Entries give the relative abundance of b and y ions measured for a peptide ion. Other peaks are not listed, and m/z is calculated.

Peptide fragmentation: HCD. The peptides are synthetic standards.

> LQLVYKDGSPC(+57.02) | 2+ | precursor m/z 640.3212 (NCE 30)
179.048 9.0% (y1) | 242.150 100.0% (b2) | 276.101 80.0% (y2) | 355.234 36.0% (b3) | 363.133 4.0% (y3)
454.302 7.0% (b4) | 535.182 1.0% (y5) | 617.366 2.0% (b5) | 663.277 15.0% (y6) | 826.340 39.0% (y7)
917.509 1.0% (b8) | 925.408 27.0% (y8) | 1004.541 10.0% (b9) | 1038.492 43.0% (y9)

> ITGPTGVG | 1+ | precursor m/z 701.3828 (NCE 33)
175.108 5.3% (y2) | 215.139 7.4% (b2) | 232.129 5.3% (y3) | 272.160 6.3% (b3) | 333.177 7.4% (y4)
369.213 7.4% (b4) | 430.230 90.5% (y5) | 470.261 7.4% (b5) | 487.251 100.0% (y6) | 527.282 23.2% (b6)
588.299 31.6% (y7) | 626.351 38.9% (b7)

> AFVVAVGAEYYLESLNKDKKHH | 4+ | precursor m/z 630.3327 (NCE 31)
156.077 58.0% (y1) | 219.113 100.0% (b2) | 275.166 2.0% (y4(2+)) | 293.136 16.0% (y2) | 318.181 45.0% (b3)
417.250 11.0% (b4) | 421.231 5.0% (y3) | 453.749 1.0% (y7(2+)) | 488.287 8.0% (b5) | 504.604 2.0% (y12(3+))
510.291 2.0% (y8(2+)) | 549.326 8.0% (y4) | 553.807 9.0% (y9(2+)) | 558.958 3.0% (y13(3+)) | 587.355 3.0% (b6)
601.972 1.0% (y14(3+)) | 618.328 17.0% (y10(2+)) | 625.651 3.0% (y15(3+)) | 644.377 2.0% (b7) | 644.659 11.0% (y16(3+))
664.353 4.0% (y5) | 674.870 25.0% (y11(2+)) | 677.681 16.0% (y17(3+)) | 701.360 4.0% (y18(3+)) | 715.414 2.0% (b8)
734.383 2.0% (y19(3+)) | 756.402 28.0% (y12(2+)) | 792.448 2.0% (y6) | 837.934 29.0% (y13(2+)) | 844.456 3.0% (b9)
902.455 22.0% (y14(2+)) | 906.490 5.0% (y7) | 937.973 14.0% (y15(2+)) | 966.484 91.0% (y16(2+)) | 1007.520 3.0% (b10)
1016.018 23.0% (y17(2+)) | 1051.537 32.0% (y18(2+)) | 1101.071 3.0% (y19(2+)) | 1106.607 4.0% (y9) | 1235.649 3.0% (y10)
1348.733 2.0% (y11)

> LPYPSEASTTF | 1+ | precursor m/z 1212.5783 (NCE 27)
211.144 7.0% (b2) | 267.134 2.0% (y2) | 374.207 9.0% (b3) | 455.214 1.0% (y4) | 471.260 6.0% (b4)
526.251 2.0% (y5) | 558.292 8.0% (b5) | 655.293 2.0% (y6) | 687.335 21.0% (b6) | 758.372 27.0% (b7)
839.378 100.0% (y8) | 845.404 15.0% (b8) | 946.452 12.0% (b9) | 1002.441 20.0% (y9) | 1047.499 11.0% (b10)
1099.494 20.0% (y10)

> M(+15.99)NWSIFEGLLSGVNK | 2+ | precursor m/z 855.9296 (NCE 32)
147.113 5.0% (y1) | 261.156 34.0% (y2) | 262.086 90.0% (b2) | 360.224 6.0% (y3) | 417.246 29.0% (y4)
448.165 78.0% (b3) | 504.278 54.0% (y5) | 535.197 15.0% (b4) | 617.362 34.0% (y6) | 648.281 2.0% (b5)
730.446 7.0% (y7) | 787.467 49.0% (y8) | 916.510 39.0% (y9) | 981.413 3.0% (b8) | 1063.578 100.0% (y10)
1176.662 37.0% (y11) | 1263.694 76.0% (y12) | 1449.774 20.0% (y13) | 1563.817 3.0% (y14)

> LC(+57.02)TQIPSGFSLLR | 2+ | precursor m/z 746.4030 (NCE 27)
175.119 1.0% (y1) | 274.122 11.0% (b2) | 375.170 3.0% (b3) | 438.751 2.0% (y8(2+)) | 488.319 1.0% (y4)
503.228 16.0% (b4) | 616.312 12.0% (b5) | 692.409 2.0% (y6) | 779.441 2.0% (y7) | 876.494 100.0% (y8)
989.578 11.0% (y9) | 1117.636 5.0% (y10) | 1218.684 12.0% (y11)

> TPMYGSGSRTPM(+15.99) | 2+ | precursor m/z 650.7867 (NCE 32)
166.053 8.0% (y1) | 199.108 33.0% (b2) | 263.106 16.0% (y2) | 330.148 25.0% (b3) | 364.154 3.0% (y3)
469.213 1.0% (b9(2+)) | 486.216 4.0% (y9(2+)) | 493.212 10.0% (b4) | 519.737 1.0% (b10(2+)) | 520.255 2.0% (y4)
550.233 2.0% (b5) | 551.736 3.0% (y10(2+)) | 568.264 8.0% (b11(2+)) | 600.263 30.0% (y11(2+)) | 607.287 4.0% (y5)
664.308 17.0% (y6) | 751.340 20.0% (y7) | 808.362 100.0% (y8) | 937.420 3.0% (b9) | 971.425 74.0% (y9)
1038.467 26.0% (b10) | 1102.466 31.0% (y10) | 1135.520 1.0% (b11) | 1199.518 1.0% (y11)

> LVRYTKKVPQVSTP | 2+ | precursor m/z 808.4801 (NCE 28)
116.071 2.0% (y1) | 217.118 2.0% (y2) | 369.261 2.0% (b3) | 607.374 9.0% (b10(2+)) | 628.330 17.0% (y6)
633.372 2.0% (b5) | 656.909 29.0% (b11(2+)) | 700.425 20.0% (b12(2+)) | 727.398 3.0% (y7) | 750.948 100.0% (b13(2+))
761.467 4.0% (b6) | 889.562 6.0% (b7) | 988.630 28.0% (b8) | 1213.742 1.0% (b10) | 1312.810 1.0% (b11)

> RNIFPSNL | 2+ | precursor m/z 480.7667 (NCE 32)
132.102 24.0% (y1) | 246.145 7.0% (y2) | 266.156 4.0% (b4(2+)) | 271.151 4.0% (b2) | 384.235 40.0% (b3)
430.230 8.0% (y4) | 531.304 100.0% (b4) | 715.389 20.0% (b6) | 829.432 22.0% (b7)

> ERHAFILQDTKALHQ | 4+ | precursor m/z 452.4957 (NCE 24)
147.076 10.8% (y1) | 212.109 9.7% (b3(2+)) | 247.627 10.8% (b4(2+)) | 284.135 7.5% (y2) | 286.151 4.3% (b2)
298.679 5.4% (y5(2+)) | 321.161 21.5% (b5(2+)) | 349.203 100.0% (y6(2+)) | 377.703 19.4% (b6(2+)) | 389.556 3.2% (y10(3+))
397.219 4.3% (y3) | 406.717 1.1% (y7(2+)) | 423.210 24.7% (b3) | 434.245 19.4% (b7(2+)) | 438.579 2.1% (y11(3+))
468.257 25.8% (y4) | 470.746 8.6% (y8(2+)) | 470.921 2.1% (b12(3+)) | 494.247 21.5% (b4) | 498.275 10.8% (b8(2+))
507.944 2.1% (y13(3+)) | 508.616 4.3% (b13(3+)) | 527.288 38.7% (y9(2+)) | 554.302 17.2% (b14(3+)) | 555.788 59.1% (b9(2+))
583.830 38.7% (y10(2+)) | 596.352 5.4% (y5) | 606.312 3.2% (b10(2+)) | 641.315 20.4% (b5) | 657.364 11.8% (y11(2+))
692.883 2.1% (y12(2+)) | 697.399 2.1% (y6) | 705.878 3.2% (b12(2+)) | 754.399 19.4% (b6) | 762.420 2.1% (b13(2+))
812.426 4.3% (y7) | 867.484 7.5% (b7) | 940.485 3.2% (y8) | 1053.569 1.1% (y9)

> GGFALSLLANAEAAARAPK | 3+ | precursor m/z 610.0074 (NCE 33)
115.050 2.0% (b2) | 147.113 3.0% (y1) | 244.166 19.0% (y2) | 262.119 78.0% (b3) | 315.203 10.0% (y3)
333.156 44.0% (b4) | 342.711 2.0% (y7(2+)) | 407.233 2.0% (y8(2+)) | 442.751 4.0% (y9(2+)) | 446.240 6.0% (b5)
471.304 9.0% (y4) | 499.773 17.0% (y10(2+)) | 533.272 2.0% (b6) | 535.291 37.0% (y11(2+)) | 542.341 17.0% (y5)
591.833 49.0% (y12(2+)) | 613.378 24.0% (y6) | 646.356 2.0% (b7) | 648.375 34.0% (y13(2+)) | 684.415 45.0% (y7)
691.891 100.0% (y14(2+)) | 748.433 60.0% (y15(2+)) | 783.952 33.0% (y16(2+)) | 813.458 39.0% (y8) | 857.486 2.0% (y17(2+))
884.495 30.0% (y9) | 998.538 40.0% (y10) | 1069.575 43.0% (y11) | 1182.659 11.0% (y12) | 1295.743 2.0% (y13)

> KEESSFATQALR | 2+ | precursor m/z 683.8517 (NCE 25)
175.119 31.1% (y1) | 258.145 24.4% (b2) | 288.203 8.9% (y2) | 359.240 15.6% (y3) | 387.187 31.1% (b3)
474.219 17.8% (b4) | 487.299 17.8% (y4) | 561.251 15.6% (b5) | 588.346 33.3% (y5) | 619.804 4.4% (y11(2+))
659.383 64.5% (y6) | 708.320 20.0% (b6) | 779.357 11.1% (b7) | 806.452 46.7% (y7) | 880.405 4.4% (b8)
893.484 44.4% (y8) | 980.516 66.7% (y9) | 1008.463 6.7% (b9) | 1079.500 4.4% (b10) | 1109.559 100.0% (y10)
1192.584 8.9% (b11) | 1238.601 80.0% (y11)

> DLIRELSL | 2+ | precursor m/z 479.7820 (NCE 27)
132.102 100.0% (y1) | 219.134 62.0% (y2) | 229.118 25.0% (b2) | 617.362 44.0% (y5) | 627.346 23.0% (b5)
730.446 88.0% (y6) | 740.430 67.0% (b6) | 827.462 86.0% (b7)

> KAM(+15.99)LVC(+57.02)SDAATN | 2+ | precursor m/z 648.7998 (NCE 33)
133.061 49.0% (y1) | 200.139 9.0% (b2) | 234.108 58.0% (y2) | 305.146 5.0% (y3) | 347.175 21.0% (b3)
360.183 21.0% (b6(2+)) | 460.259 24.0% (b4) | 461.212 35.0% (b8(2+)) | 496.731 26.0% (b9(2+)) | 532.249 3.0% (b10(2+))
559.327 100.0% (b5) | 582.773 18.0% (b11(2+)) | 719.358 27.0% (b6) | 806.390 10.0% (b7) | 921.417 86.0% (b8)
992.454 66.0% (b9) | 1063.491 41.0% (b10)